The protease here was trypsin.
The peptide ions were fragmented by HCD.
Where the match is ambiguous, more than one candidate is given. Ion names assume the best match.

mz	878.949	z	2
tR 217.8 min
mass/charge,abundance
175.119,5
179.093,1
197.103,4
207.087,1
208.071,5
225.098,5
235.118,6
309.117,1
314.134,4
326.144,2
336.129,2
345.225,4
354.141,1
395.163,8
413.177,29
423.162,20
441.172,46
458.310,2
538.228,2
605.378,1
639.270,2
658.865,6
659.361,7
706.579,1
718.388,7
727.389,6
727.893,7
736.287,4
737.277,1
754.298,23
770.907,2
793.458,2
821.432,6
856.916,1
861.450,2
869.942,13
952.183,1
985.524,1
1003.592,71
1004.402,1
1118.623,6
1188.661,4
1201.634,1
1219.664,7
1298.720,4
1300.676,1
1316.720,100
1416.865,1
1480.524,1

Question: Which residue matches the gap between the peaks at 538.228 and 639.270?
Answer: Gap of 101.042 observed, consistent with residue mass 101.048 for threonine (T).

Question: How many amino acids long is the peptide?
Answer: It contains 16 residues.

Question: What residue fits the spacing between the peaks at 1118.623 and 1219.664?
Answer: The interval measures 101.041 and matches threonine (T), residue mass 101.048.

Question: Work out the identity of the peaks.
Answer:
- 175.119: y1 +R
- 345.225: y3 +GL
- 458.310: y4 +L
- 605.378: y5 +F
- 793.458: y7 +TS
- 1003.592: y9 +PL
- 1118.623: y10 +D
- 1219.664: y11 +T
- 1316.720: y12 +P
- 658.865: y12^2+
- 727.389: y13^2+ +H
- 770.907: y14^2+ +S
- 821.432: y15^2+ +T
- 441.172: b4
- 538.228: b5 +P
- 639.270: b6 +T
- 754.298: b7 +D
- 1298.720: y12-H2O
- 718.388: y13-H2O^2+
- 423.162: b4-H2O
- 736.287: b7-H2O
- 413.177: a4
- 869.942: p-H2O^2+
- 197.103: internal SH-CO
- 207.087: internal SH-H2O
- 225.098: internal SH
- 235.118: internal HP
- 314.134: internal PTD
- 326.144: internal TSH
- 659.361: y12^2+ iso1
- 727.893: y13^2+ iso1

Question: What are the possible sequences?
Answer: DTSHPTDPLTSFLGLR, 0.99

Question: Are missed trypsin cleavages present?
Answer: There are none.

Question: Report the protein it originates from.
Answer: Protein THEMIS2 (THEMIS2, Q5TEJ8), residues 461 to 476.

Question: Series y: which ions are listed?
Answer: y1, y3, y4, y5, y7, y9, y10, y11, y12, y13, y14 and y15.

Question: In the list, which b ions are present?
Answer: b4, b5, b6 and b7.